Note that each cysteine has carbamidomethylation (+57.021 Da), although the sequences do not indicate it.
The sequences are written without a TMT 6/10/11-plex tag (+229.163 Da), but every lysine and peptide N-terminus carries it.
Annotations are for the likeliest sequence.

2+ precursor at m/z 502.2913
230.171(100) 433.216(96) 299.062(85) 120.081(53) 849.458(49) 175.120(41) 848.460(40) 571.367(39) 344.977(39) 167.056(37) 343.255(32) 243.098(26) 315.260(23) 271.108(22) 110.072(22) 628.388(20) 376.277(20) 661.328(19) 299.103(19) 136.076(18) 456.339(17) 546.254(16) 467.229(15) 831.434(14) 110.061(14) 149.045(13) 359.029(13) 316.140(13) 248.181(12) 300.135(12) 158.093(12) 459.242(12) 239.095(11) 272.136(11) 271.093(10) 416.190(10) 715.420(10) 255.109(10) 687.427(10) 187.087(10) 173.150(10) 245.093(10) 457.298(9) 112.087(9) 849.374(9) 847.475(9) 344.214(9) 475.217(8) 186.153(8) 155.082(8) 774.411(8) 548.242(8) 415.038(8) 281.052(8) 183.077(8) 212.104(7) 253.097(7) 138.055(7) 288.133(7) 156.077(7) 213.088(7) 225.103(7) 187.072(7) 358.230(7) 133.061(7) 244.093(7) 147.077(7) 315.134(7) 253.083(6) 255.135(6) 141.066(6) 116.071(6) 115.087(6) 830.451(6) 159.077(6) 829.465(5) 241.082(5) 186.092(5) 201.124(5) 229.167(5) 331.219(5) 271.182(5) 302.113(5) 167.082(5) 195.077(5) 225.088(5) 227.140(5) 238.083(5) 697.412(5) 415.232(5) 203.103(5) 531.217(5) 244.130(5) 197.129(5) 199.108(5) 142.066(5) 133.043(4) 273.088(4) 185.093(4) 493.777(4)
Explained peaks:
230.17 tag ion
433.22 y4
175.12 y1
571.37 b3
343.26 b1
315.26 a1
628.39 b4
661.33 y6
456.34 b2
158.09 y1-NH3
272.14 y2-NH3
416.19 y4-NH3
715.42 b5
687.43 a5
112.09 imm R-NH3
548.24 y5
829.47 b6
697.41 b5-H2O
531.22 y5-NH3
493.78 precursor-NH3^2
Leading candidate: ILN[Deamidated]GSNR
Assignment confidence: 99%
Other contenders: -
Theoretical neutral mass: 1002.5661 Da; Precursor mass error: +1.9 ppm; Share of listed intensity explained: 33%; Cleavages seen: 6 of 6; Protein: Protein sel-1 homolog 1 (Sel1l, Q9Z2G6); Protein positions: 189-195; Taxon: Mus musculus

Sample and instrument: Derived from Mus musculus. Conditions of this sample: strain: C57BL/6J; material: pancreatic islets.